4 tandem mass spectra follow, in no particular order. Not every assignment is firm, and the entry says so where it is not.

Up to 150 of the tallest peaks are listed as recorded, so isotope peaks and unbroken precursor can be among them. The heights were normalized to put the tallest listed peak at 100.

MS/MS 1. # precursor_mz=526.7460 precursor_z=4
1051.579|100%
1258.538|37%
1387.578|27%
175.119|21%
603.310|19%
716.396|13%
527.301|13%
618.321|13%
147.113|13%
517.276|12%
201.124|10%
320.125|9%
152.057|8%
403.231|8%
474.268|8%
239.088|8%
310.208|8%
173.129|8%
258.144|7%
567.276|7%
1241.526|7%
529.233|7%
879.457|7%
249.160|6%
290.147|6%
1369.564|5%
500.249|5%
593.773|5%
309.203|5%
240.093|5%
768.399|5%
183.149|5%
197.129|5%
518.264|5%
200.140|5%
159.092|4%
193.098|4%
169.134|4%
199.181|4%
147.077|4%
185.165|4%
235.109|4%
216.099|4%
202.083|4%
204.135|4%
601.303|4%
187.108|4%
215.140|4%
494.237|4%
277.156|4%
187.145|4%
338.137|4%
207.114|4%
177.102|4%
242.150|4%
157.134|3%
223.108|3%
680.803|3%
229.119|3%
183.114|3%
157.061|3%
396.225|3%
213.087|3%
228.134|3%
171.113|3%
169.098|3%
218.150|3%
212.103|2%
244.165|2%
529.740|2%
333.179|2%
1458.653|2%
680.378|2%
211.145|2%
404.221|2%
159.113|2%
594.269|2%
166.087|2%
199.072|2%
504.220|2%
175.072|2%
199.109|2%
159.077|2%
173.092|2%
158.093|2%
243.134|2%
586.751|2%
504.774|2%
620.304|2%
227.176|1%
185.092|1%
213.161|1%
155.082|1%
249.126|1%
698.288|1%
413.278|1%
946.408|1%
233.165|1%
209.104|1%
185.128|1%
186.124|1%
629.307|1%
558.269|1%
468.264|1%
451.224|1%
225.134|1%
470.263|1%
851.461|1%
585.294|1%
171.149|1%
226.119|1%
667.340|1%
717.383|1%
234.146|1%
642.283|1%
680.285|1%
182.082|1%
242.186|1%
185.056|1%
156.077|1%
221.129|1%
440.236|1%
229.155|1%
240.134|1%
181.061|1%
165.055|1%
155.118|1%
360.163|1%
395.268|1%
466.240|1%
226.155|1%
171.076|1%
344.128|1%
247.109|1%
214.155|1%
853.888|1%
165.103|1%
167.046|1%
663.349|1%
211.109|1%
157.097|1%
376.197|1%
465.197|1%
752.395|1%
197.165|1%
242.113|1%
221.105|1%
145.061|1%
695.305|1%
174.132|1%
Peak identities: y1 +R = 175.119, y2 +D = 290.147, y3 +L = 403.231, y4 +N = 517.276, y5 +T = 618.321, y6 +V = 717.383, y14(2+) = 853.888, b2 +SN = 202.083, b11 = 1258.538, b12 +E = 1387.578, y1-NH3 = 158.093, y4-NH3 = 500.249, y5-NH3 = 601.303, b2-NH3 = 185.056, b11-NH3 = 1241.526, b12-H2O = 1369.564
Top candidate: SNPVHEIQSLDEVTNLDR, carrying a calcium ion in place of two protons (+37.947 Da) at an undetermined site
Probability correct: 40%
Also possible: none of these (60%)

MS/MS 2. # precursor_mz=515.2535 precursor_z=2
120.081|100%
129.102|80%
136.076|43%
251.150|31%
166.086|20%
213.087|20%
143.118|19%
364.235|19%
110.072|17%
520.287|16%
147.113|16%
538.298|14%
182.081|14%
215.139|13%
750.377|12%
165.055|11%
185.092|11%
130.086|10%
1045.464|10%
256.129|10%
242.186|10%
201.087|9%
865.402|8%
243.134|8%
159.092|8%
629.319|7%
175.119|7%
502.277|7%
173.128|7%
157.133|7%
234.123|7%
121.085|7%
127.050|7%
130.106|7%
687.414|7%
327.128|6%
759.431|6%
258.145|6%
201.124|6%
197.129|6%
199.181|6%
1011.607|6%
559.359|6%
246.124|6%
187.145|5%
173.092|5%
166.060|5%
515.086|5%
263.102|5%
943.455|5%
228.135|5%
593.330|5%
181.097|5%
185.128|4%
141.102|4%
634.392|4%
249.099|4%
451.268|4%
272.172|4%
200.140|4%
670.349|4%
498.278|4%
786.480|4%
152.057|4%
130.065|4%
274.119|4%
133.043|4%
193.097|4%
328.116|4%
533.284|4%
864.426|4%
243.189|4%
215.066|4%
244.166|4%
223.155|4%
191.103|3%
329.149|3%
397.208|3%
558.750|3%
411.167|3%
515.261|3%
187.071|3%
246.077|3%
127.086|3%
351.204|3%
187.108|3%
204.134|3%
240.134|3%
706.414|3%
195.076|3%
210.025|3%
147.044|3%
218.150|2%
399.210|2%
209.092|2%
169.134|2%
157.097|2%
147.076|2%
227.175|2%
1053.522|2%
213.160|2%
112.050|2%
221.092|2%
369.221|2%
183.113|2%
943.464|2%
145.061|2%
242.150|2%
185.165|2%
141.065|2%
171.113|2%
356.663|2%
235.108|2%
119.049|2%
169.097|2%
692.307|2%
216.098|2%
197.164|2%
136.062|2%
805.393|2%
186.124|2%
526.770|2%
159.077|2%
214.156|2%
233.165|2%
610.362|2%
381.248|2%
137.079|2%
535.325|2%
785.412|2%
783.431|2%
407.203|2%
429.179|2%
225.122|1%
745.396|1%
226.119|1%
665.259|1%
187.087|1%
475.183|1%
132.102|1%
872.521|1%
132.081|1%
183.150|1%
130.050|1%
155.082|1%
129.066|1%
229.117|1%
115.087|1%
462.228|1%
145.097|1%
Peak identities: y1 +F = 166.086, b2 +LH = 251.150, b3 +L = 364.235, b4 +S = 451.268, b5 +S = 538.298, b7 +PD = 750.377, b8 +N = 864.426, y2-NH3 = 263.102, y4-NH3 = 475.183, b5-H2O = 520.287, a2 = 223.155, PDN internal = 327.128, Imm-H = 110.072, Imm-F = 120.081, Imm-F isotope = 121.085
Top candidate: LHLSSPDNF
Probability correct: 98%
Also possible: nothing close
Mods: none
Elemental formula: C46H68N12O15
Calculated mass: 1028.4927 Da
Explained intensity: 28%
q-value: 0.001
Species: Mus musculus
Peptide ends: one end was not made by the enzyme

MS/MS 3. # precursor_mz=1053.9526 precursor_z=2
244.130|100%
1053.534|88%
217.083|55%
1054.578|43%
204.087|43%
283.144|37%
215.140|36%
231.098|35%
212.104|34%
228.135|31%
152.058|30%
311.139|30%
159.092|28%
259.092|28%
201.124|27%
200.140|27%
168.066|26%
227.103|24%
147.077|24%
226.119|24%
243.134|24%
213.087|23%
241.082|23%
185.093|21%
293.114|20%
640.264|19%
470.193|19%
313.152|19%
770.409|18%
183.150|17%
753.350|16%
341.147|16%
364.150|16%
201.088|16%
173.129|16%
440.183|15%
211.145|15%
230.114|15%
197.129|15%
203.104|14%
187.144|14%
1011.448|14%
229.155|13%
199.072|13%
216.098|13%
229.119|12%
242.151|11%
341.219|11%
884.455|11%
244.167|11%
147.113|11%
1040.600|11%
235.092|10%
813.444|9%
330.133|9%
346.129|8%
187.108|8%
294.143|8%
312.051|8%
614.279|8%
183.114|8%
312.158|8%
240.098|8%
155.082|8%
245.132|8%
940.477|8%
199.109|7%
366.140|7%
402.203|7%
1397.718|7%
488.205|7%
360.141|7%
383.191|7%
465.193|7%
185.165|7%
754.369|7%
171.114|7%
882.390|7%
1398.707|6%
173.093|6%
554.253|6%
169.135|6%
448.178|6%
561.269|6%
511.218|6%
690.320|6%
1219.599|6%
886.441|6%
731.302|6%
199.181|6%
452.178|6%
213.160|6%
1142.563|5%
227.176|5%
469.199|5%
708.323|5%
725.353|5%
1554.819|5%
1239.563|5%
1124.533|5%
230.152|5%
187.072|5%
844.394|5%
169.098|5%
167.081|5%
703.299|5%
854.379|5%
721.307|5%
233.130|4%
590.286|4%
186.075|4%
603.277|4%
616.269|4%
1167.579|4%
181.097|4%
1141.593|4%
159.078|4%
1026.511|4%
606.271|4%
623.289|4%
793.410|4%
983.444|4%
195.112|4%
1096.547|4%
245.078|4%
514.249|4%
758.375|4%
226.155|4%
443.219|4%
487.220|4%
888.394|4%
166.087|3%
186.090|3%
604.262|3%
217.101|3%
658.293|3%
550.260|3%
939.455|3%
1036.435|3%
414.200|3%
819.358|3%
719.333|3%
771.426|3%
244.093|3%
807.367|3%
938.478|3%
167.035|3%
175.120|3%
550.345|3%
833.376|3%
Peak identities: y2 +ES = 235.092, y4 +TE = 465.193, y7 +QGA = 721.307, b2 +FY = 311.139, b3 +E = 440.183, b4 +A = 511.218, b5 +E = 640.264, b6 +L = 753.350, b7 +E = 882.390, b8 +E = 1011.448, b9 +L = 1124.533, b10 +D = 1239.563, y2-H2O = 217.083, y3-H2O = 346.129, y7-H2O = 703.299, a2 = 283.144, a6 = 725.353, a8 = 983.444
Top candidate: FYEAELEELDFQGATEES
Probability correct: 99%
Also possible: nothing close
Mods: none
Elemental formula: C93H131N19O37
Calculated mass: 2105.8953 Da
Explained intensity: 14%
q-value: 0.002
Peptide ends: one end was not made by the enzyme

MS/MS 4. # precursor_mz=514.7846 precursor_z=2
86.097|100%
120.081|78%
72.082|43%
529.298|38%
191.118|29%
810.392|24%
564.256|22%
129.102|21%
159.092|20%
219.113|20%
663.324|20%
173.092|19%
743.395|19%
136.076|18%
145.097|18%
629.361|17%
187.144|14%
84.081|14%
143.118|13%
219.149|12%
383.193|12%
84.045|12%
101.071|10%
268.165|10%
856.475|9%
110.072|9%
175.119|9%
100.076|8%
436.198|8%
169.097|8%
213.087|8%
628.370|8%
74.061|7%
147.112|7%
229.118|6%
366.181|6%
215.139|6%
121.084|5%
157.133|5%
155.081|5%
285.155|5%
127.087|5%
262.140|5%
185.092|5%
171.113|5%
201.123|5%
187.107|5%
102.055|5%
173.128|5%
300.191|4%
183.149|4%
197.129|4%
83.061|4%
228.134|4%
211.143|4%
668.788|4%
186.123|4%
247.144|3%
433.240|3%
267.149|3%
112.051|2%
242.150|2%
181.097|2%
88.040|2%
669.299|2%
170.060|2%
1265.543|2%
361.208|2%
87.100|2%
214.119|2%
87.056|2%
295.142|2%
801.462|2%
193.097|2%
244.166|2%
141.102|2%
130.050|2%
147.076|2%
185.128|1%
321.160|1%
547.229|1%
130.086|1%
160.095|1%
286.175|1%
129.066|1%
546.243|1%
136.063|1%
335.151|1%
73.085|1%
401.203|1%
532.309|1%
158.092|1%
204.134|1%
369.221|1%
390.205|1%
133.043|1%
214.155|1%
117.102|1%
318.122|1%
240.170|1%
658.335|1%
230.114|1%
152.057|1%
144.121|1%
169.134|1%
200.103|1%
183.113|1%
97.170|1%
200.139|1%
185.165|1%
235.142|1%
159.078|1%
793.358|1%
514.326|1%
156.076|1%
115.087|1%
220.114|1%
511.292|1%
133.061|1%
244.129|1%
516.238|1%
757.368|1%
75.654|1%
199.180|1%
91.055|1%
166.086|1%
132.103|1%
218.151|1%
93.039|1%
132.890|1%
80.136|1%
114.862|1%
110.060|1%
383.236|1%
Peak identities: y1 +K = 147.112, y2 +P = 244.166, y6 = 743.395, y7 +I = 856.475, b2 +TA = 173.092, b3 +I = 286.175, y1-H2O = 129.102, y1-NH3 = 130.086, b2-H2O = 155.081, b3-H2O = 268.165, a1 = 74.061, a2 = 145.097, Imm-E-H2O = 84.045, Imm-K-NH3 = 84.081, Imm-L/I = 86.097, Imm-Q = 101.071, Imm-E = 102.055, Imm-L/I isotope = 87.100
Top candidate: TAIIEEQPK
Probability correct: 25%
Also possible: none of these (75%)

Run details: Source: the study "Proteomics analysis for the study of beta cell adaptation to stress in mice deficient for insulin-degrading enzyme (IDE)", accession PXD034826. Source organism: Mus musculus. Proteolysis: trypsin. The peptides were measured on timsTOF. Peaks come from MaxQuant's processed lists, in which most multiply charged fragments are given as 1+.